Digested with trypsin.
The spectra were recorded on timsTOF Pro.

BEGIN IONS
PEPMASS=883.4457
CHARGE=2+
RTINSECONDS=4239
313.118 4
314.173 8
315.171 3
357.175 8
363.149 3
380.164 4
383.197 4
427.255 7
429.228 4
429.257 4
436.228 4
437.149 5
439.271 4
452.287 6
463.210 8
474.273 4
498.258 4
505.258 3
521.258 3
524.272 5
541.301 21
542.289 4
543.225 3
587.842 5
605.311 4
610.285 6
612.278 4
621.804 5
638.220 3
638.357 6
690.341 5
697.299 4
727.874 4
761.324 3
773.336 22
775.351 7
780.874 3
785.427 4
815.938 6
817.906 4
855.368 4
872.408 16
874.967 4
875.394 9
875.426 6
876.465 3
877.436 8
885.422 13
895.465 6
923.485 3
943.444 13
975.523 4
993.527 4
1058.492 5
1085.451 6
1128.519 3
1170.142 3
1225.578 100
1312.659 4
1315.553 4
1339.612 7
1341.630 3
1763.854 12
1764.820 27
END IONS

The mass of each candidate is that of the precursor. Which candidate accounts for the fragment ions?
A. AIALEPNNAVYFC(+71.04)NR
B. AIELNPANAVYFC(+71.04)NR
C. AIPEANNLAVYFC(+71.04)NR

AIELNPANAVYFC(+71.04)NR, choice B. Matched b and y ions: 6 for A, 13 for B and 6 for C.

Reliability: 99%
Fragment matches: 314.173 (b(3)+); 357.175 (internal ELN); 427.255 (b(4)+); 463.210 (y(3)+); 524.272 (b(5)-NH3+); 541.301 (b(5)+); 610.285 (y(4)+); 638.357 (b(6)+); 773.336 (y(5)+); 855.368 (y(6)-NH3+); 872.408 (y(6)+); 876.465 (b(9)-H2O+); 877.436 (b(9)-NH3+); 943.444 (y(7)+); 975.523 (b(10)-H2O+); 993.527 (b(10)+); 1128.519 (y(9)+); 1225.578 (y(10)+); 1339.612 (y(11)+)